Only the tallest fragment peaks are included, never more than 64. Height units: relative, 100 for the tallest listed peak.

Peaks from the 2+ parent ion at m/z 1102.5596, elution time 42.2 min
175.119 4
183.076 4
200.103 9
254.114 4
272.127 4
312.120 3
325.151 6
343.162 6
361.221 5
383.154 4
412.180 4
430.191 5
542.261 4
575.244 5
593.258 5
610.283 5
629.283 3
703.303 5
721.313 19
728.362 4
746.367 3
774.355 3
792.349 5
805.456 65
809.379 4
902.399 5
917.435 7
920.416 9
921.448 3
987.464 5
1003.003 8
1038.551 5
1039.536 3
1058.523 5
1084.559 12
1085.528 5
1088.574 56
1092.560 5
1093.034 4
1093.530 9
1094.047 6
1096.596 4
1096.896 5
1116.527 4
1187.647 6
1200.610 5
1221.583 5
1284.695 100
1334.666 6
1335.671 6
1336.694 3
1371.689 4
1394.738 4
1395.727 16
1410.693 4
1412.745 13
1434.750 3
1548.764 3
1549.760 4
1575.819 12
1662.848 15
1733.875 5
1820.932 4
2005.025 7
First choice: AQPSSASYQPVPADP(+15.99)FAIVSR - 70%
Annotation: 175.119 -> y1, 183.076 -> b2-NH3, 200.103 -> b2, 343.162 -> PSSA internal, 361.221 -> y3, 430.191 -> PSSAS internal, 542.261 -> b6, 593.258 -> PSSASY internal, 629.283 -> b7, 774.355 -> b8-H2O, 792.349 -> b8, 805.456 -> y7, 902.399 -> b9-H2O, 920.416 -> b9, 1003.003 -> y19++, 1058.523 -> y20-NH3++, 1088.574 -> y10, 1093.530 -> p-H2O++, 1094.047 -> p-NH3++, 1116.527 -> b11, 1187.647 -> y11, 1284.695 -> y12, 1394.738 -> y13-H2O, 1395.727 -> y13-NH3, 1412.745 -> y13, 1575.819 -> y14, 1662.848 -> y15, 1733.875 -> y16, 1820.932 -> y17, 2005.025 -> y19

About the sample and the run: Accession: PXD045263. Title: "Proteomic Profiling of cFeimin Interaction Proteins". This sample is of Homo sapiens origin. The sample: strain: HSkMC; material: skeletal muscle cells; genotype: overexpression of Flag-tagged cFeimin; treatment: adenoviral infection; bait Flag-cFeimin; time: 48 h differentiation; extract: anti-Flag (DYKDDDK) agarose pull-down; fraction: gel region 75-150 kDa. Proteolysis was carried out with trypsin. The spectra come from Orbitrap Fusion, and fragmentation was by HCD.